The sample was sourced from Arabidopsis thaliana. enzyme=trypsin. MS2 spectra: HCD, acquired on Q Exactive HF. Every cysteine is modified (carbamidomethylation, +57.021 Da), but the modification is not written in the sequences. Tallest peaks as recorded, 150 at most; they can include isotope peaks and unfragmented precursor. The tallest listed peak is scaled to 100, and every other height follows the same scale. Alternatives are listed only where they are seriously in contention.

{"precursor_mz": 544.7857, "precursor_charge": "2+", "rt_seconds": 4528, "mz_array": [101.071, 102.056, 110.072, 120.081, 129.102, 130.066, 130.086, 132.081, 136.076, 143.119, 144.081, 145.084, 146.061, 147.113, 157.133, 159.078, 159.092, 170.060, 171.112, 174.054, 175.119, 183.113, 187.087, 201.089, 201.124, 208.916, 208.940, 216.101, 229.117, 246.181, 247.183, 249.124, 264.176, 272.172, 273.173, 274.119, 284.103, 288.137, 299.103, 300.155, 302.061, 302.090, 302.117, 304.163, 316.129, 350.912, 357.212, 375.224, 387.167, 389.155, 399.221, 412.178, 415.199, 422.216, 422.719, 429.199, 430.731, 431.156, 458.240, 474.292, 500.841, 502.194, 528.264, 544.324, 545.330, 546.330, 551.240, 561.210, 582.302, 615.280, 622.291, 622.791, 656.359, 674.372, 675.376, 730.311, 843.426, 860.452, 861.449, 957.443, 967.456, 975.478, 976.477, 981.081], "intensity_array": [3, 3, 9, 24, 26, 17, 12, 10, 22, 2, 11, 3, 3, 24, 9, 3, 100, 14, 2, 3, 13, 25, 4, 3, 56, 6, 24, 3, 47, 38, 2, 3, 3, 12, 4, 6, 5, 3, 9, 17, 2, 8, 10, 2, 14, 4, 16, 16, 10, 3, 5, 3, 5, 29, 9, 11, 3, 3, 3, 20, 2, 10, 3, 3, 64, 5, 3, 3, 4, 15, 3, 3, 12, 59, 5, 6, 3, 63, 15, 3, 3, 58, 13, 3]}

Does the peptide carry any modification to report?
None.

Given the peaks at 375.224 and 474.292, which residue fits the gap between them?
The gap equals 99.068 and corresponds to valine (V), which has a residue mass of 99.068.

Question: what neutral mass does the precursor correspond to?
1087.557 Da, where the mass equals 2 times (m/z − 1.00728).

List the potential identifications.
1. LDWEAVEVK: very high, 99%

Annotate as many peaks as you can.
* 159.092 = immonium W
* 860.452 = y7
* 674.372 = y6
* 975.478 = y8
* 201.124 = a2
* 229.117 = b2
* 246.181 = y2
* 422.216 = y7-NH3²⁺
* 129.102 = y1-H2O
* 147.113 = y1
* 474.292 = y4
* 300.155 = internal EAV
* 375.224 = y3
* 357.212 = y3-H2O
* 615.280 = b5
* 861.449 = y7 M+1
* 316.129 = internal WE
* 976.477 = y8 M+1
* 130.086 = y1-NH3
* 656.359 = y6-H2O
* 429.199 = internal EAVE
* 502.194 = internal DWEA
* 387.167 = internal WEA
* 422.719 = y7-NH3²⁺ M+1
* 675.376 = y6 M+1
* 399.221 = internal AVEV
* 415.199 = b3
* 430.731 = y7²⁺
* 431.156 = internal DWE
* 288.137 = internal WE-CO
* 102.056 = immonium E
* 843.426 = y7-NH3
* 171.112 = internal AV
* 143.119 = internal AV-CO
* 247.183 = y2 M+1

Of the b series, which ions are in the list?
b2, b3 and b5.

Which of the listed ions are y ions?
y1, y2, y3, y4, y6, y7 and y8.